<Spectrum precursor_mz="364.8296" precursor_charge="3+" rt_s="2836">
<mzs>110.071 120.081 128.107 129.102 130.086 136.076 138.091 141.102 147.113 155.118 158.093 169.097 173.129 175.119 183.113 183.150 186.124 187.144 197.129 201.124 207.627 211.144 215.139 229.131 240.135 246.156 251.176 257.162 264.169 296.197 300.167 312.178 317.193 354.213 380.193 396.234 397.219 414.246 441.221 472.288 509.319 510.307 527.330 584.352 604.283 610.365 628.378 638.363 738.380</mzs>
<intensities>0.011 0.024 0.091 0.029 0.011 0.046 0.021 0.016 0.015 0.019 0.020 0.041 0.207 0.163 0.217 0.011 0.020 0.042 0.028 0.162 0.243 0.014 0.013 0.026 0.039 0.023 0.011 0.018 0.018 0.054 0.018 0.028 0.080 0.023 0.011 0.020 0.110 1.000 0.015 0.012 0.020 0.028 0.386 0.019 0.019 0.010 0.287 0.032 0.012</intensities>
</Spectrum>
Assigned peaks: 110.071 (imm(H)), 120.081 (imm(F)), 136.076 (imm(Y)), 158.093 (y1-NH3), 175.119 (y1), 312.178 (y2), 441.221 (y3), 604.283 (y4)
Match: DPEFYEHR
Chance of being right: 90%
Next best: none
Chemical formula: C49H65N13O16
Theoretical neutral mass: 1091.4672 Da
Precursor mass error: -0.2 ppm
Cleavages seen: 4 of 7
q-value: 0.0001
Protein: Uncharacterized protein (DPMN_027140, A0A9D4LU75)

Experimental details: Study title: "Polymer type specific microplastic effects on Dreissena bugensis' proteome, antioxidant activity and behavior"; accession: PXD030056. Derived from Dreissena rostriformis bugensis. Experimental condition: material: digestive gland. Digestion protease: trypsin. The instrument was Q Exactive HF-X.